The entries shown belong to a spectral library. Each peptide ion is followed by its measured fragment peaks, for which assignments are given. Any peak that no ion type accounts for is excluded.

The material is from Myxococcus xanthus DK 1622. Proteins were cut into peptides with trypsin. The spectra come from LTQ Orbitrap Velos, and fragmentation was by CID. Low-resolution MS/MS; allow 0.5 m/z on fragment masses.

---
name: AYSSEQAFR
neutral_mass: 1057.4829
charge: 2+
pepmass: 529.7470
productMz: [175.12, 207.07, 235.08, 322.20, 391.10, 393.23, 412.64, 520.33, 521.01, 650.35, 666.40, 737.39, 738.41, 824.50, 825.47, 856.50, 884.46]
ab: [4, 20, 17, 19, 4, 9, 11, 19, 100, 6, 4, 22, 9, 68, 20, 17, 5]
assignment: ["y1+", "a2+", "b2+", "b3+ or y2+", "b4-H2O+", "y3+", "y7++", "b5-H2O+", "p-H2O++", "y5+", "b6+", "y6+", "y6+ isotope", "y7+", "y7+ isotope", "a8+", "b8+"]
Match probability: 0.99

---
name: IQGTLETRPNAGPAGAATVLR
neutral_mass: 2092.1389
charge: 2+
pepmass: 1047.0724
productMz: [687.39, 688.54, 717.58, 726.75, 855.49, 898.47, 899.50, 900.51, 912.51, 926.91, 983.60, 984.65, 1194.71, 1195.67, 1434.89, 1919.07, 1920.23]
ab: [100, 27, 7, 42, 9, 43, 27, 15, 17, 16, 22, 10, 78, 43, 8, 26, 11]
assignment: ["y7+", "y7+ isotope", "y15-H2O++", "y15++", "y9+", "y18++", "b8+", "b8+ isotope", "y10+", "y19++", "y11+", "y11+ isotope", "y13+", "y13+ isotope", "y15-NH3+", "b20+", "b20+ isotope"]
Match probability: 0.99

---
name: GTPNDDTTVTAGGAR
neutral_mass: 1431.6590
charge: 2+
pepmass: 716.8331
productMz: [360.07, 431.18, 532.21, 533.25, 631.27, 638.00, 673.31, 707.99, 732.39, 833.51, 883.38, 1063.41]
ab: [7, 3, 19, 3, 6, 100, 12, 30, 4, 4, 3, 3]
assignment: ["y4+", "y5+", "y6+", "y6+ isotope", "y7+", "y13++", "a7+", "p-H2O++", "y8+", "y9+", "b9-H2O+", "y11+"]
Match probability: 0.99